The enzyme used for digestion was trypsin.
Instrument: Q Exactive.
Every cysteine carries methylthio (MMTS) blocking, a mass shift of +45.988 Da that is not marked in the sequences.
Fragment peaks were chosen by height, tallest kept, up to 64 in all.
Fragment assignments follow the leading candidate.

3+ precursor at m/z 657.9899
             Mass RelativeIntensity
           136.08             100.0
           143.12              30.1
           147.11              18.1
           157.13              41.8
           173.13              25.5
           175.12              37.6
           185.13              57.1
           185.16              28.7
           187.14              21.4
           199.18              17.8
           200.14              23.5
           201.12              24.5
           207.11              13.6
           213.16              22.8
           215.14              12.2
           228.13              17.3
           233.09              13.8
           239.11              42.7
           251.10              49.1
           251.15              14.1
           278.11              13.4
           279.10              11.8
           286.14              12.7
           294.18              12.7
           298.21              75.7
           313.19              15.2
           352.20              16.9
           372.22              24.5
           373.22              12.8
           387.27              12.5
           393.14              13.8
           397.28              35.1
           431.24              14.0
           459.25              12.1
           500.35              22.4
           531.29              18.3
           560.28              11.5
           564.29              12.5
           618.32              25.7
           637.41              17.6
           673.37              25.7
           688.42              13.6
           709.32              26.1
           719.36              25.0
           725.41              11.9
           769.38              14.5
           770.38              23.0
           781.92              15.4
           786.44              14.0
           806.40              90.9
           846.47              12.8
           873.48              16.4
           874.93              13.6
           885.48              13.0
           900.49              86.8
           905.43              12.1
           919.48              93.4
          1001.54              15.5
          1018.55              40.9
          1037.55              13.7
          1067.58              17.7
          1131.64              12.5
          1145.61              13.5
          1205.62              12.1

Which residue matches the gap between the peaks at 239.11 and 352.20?
They sit 113.09 apart, and that matches leucine or isoleucine (L/I) (residue mass 113.08).

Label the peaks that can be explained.
ion	m/z
y1	147.11
b2	239.11
y2	294.18
b3	352.20
y3	431.24
y4	560.28
y5	673.37
b7	709.32
y7	900.49
y8	1001.54

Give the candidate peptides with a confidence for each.
1. THLGGQDFDTNLLEHFK | 0.99